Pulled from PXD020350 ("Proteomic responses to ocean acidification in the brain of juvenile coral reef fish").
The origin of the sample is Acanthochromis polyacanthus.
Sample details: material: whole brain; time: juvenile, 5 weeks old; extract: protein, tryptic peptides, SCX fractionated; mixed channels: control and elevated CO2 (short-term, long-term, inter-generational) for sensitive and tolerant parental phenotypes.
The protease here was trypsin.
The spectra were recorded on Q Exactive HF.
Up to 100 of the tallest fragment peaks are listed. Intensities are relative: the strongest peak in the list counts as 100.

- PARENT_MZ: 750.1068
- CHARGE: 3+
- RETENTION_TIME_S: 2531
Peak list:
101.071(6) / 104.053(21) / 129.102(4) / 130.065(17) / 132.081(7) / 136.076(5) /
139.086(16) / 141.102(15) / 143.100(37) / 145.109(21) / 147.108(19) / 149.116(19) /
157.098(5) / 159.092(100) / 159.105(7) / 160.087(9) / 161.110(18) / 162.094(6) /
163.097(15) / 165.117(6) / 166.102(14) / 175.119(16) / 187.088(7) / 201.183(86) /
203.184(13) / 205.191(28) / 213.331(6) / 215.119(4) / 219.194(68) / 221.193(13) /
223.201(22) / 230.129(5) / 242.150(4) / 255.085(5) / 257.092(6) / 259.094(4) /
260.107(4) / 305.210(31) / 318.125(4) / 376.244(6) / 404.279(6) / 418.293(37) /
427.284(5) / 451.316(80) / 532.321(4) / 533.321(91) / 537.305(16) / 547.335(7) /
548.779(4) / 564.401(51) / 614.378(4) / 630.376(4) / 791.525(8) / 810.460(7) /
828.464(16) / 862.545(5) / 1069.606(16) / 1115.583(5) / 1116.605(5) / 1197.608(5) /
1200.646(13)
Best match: [iTRAQ8plex]-IDPPTLQMWANILK[iTRAQ8plex] (0.99)
Calculated mass: 2247.2911 Da | Matched intensity: 46% | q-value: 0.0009 | Species: Acanthochromis polyacanthus | Neutral mass: 2247.299 Da | Order not shown by the fragments: P4-T5, L6-Q7, N11-I12
Annotated peaks: imm. Q (101.071) | imm. M (104.053) | imm. W (159.092) | LQ internal (242.150) | QM internal (260.107) | tag ion (305.210) | MW internal (318.125) | b1 (418.293) | y1 (451.316) | b2 (533.321) | y2 (564.401) | b3 (630.376) | y4 (791.525) | b5-H2O (810.460) | b5 (828.464) | y5 (862.545) | b7 (1069.606) | b8 (1200.646)